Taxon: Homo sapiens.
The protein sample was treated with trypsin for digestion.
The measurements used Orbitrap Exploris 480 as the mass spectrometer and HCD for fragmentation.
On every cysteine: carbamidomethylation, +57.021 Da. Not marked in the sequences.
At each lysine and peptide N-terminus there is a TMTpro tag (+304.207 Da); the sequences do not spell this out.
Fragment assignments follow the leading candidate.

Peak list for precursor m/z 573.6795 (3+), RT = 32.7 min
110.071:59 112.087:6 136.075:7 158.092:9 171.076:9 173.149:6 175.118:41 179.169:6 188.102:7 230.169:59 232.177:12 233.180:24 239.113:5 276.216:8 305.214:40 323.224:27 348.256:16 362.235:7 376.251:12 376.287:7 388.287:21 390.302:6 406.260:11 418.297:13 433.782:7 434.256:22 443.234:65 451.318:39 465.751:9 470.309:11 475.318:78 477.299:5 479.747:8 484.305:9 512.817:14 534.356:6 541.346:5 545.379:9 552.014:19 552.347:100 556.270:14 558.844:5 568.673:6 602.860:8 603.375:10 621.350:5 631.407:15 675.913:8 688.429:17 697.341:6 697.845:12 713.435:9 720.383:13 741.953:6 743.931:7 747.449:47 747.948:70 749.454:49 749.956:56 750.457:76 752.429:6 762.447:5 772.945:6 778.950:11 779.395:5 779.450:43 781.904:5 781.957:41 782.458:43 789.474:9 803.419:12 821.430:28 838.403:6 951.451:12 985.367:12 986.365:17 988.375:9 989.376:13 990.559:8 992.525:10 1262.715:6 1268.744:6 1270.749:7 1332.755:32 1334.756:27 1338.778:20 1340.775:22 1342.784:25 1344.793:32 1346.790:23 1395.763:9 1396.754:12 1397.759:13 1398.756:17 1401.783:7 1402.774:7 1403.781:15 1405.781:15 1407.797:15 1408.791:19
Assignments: 451.318 y1, 752.429 y4, 434.256 b1, 433.782 b2^2+, 484.305 b3^2+, 512.817 b4^2+, 534.356 y2-CH4SO, 631.407 y3-CH4SO, 688.429 y4-CH4SO, 789.474 y5-CH4SO, 1268.744 y6-NH3, 406.260 a1, 552.347 p-CH4SO^3+, 305.214 intact tag
Candidate sequences:
1. EKTGPM(+15.99)K: fairly high, 90%
Modifications: oxidation on M6
Formula: C57[13C]21H134N12[15N]6O21S
Calculated mass: 1718.0218 Da
Error: -3.0 ppm
Protein match: Fibronectin (FN1, P02751)
Species: Homo sapiens
Neutral mass: 1718.017 Da